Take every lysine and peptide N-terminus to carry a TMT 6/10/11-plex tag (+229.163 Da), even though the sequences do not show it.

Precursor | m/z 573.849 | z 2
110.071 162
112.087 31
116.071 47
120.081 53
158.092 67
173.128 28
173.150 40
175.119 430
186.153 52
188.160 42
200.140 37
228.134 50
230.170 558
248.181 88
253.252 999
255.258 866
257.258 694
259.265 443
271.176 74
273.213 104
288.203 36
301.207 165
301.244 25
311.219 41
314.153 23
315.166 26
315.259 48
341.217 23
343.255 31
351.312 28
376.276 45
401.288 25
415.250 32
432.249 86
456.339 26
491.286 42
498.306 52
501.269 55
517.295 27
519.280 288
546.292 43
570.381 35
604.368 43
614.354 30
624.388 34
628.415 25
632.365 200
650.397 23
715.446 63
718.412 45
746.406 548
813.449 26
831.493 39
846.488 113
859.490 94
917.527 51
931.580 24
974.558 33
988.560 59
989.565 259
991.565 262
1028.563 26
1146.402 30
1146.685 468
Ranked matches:
- AMSINLLR - 0.99
Modifications: only the fixed ones
Chemical formula: C47[13C]4H92N13[15N]O13S
Explained intensity: 44%
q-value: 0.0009
Protein match: Oxidoreductase glyr1 (KIW84_045388, A0A9D5AX55)
Taxon: Pisum sativum
Precursor neutral mass: 1145.683 Da
Order not fixed by the main ion series: none
Marked peaks:
  175.119 y1
  288.203 y2
  401.288 y3
  628.415 y5
  715.446 y6
  846.488 y7
  301.207 b1
  432.249 b2
  519.280 b3
  632.365 b4
  746.406 b5
  859.490 b6
  158.092 y1-NH3
  271.176 y2-NH3
  498.306 y4-NH3
  501.269 b3-H2O
  614.354 b4-H2O
  273.213 a1
  491.286 a3
  604.368 a4
  718.412 a5
  831.493 a6
  1146.685 precursor
  315.166 internal-SIN
  341.217 internal-INL
  112.087 Imm-R-NH3
  230.170 whole tag

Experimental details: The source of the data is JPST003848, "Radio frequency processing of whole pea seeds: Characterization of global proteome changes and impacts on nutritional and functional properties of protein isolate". Origin (species): Lathyrus oleraceus subsp. oleraceus. The enzyme used for digestion was trypsin. Acquired on Q Exactive.